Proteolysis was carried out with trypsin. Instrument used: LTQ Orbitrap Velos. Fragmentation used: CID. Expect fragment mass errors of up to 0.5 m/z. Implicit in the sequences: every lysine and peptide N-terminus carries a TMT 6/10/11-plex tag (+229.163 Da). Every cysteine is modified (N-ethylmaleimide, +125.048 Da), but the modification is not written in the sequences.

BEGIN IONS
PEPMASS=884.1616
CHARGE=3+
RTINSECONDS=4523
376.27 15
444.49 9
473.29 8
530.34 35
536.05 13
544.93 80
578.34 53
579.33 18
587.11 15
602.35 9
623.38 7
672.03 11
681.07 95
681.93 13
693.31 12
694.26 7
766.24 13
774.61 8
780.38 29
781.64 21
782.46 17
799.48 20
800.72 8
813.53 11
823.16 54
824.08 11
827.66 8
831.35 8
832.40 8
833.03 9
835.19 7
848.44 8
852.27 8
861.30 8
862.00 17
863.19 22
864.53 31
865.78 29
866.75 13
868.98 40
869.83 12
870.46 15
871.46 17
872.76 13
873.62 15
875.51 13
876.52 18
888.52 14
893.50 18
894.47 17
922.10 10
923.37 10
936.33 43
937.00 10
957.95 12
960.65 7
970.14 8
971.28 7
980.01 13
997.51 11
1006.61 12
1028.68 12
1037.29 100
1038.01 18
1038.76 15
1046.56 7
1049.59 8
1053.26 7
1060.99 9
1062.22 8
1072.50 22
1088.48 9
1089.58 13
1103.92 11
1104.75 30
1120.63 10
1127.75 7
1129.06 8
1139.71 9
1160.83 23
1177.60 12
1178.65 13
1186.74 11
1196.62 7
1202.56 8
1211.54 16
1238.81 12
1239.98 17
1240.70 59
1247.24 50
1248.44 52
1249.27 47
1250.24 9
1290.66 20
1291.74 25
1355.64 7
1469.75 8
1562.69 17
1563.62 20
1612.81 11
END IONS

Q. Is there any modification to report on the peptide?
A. No modifications to list.

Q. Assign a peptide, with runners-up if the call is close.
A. TISANGDKDIGNIISDAMK
Est. probability: 99%

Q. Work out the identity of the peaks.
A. 376.27 [y1]; 578.34 [y3]; 579.33 [y3 isotope]; 602.35 [b4]; 623.38 [b8 2+]; 672.03 [b9-H2O 2+]; 681.07 [b9 2+]; 693.31 [y4]; 694.26 [y4 isotope]; 766.24 [b11 2+]; 780.38 [y5]; 823.16 [b12 2+]; 870.46 [b7-H2O or b13-H2O 2+]; 875.51 [y6-H2O]; 888.52 [b7]; 893.50 [y6]; 936.33 [b14 2+]; 980.01 [b15 2+]; 1006.61 [y7]; 1037.29 [b16 2+]; 1060.99 [y16 2+]; 1072.50 [b17 2+]; 1120.63 [y8]; 1160.83 [y18 2+]; 1177.60 [y9]; 1290.66 [y10]

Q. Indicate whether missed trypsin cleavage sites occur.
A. missed=1; after K8.

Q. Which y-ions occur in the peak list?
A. y1, y3, y4, y5, y6, y7, y8, y9, y10, y16 and y18.

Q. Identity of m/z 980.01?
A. m/z 980.01 is assigned as b15 2+, that is, the first 15 residues (TISANGDKDIGNIIS), charge 2+.

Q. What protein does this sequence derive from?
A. 60 kDa heat shock protein, mitochondrial (Hspd1, P63038), residues 173 to 191.